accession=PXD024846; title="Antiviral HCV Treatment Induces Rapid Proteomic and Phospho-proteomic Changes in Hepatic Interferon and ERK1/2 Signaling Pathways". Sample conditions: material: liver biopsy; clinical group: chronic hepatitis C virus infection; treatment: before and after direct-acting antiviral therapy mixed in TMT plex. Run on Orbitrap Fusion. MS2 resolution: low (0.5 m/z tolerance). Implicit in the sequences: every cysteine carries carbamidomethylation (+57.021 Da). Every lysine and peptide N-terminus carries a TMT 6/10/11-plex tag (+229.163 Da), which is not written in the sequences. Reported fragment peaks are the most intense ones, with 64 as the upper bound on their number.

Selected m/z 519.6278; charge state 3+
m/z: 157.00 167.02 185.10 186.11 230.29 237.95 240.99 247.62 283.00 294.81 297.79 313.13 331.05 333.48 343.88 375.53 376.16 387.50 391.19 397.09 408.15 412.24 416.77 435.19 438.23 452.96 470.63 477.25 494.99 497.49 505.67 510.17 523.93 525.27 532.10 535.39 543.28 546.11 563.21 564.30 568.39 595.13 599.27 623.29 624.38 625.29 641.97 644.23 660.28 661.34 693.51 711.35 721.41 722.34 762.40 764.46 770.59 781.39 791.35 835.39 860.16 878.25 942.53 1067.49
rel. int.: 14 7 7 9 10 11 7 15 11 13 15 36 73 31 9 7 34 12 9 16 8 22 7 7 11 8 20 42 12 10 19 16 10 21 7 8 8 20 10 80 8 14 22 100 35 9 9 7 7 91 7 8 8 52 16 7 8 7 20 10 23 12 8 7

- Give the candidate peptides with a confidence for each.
  S[Phospho]LLVSSPSTK
Estimated confidence: almost certain, 99%

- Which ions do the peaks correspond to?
  331.05 (y4^2+), 376.16 (y1), 397.09 (b1), 412.24 (b2-H3PO4), 477.25 (y2), 497.49 (b7^2+), 510.17 (b2), 525.27 (b3-H3PO4), 564.30 (y3), 623.29 (b3), 624.38 (b3 iso1), 644.23 (y4-NH3), 661.34 (y4), 711.35 (b5-H3PO4), 722.34 (b4), 791.35 (b5-H2O), 835.39 (y6)

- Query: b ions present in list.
  b1, b2, b3, b4 and b7.

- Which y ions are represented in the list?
  y1, y2, y3, y4 and y6.

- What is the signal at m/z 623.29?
  m/z 623.29 = b3; the first 3 residues (SLL), charge 1+.

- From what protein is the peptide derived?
  Rho GTPase-activating protein 32 (ARHGAP32, A7KAX9), residues 587 to 596.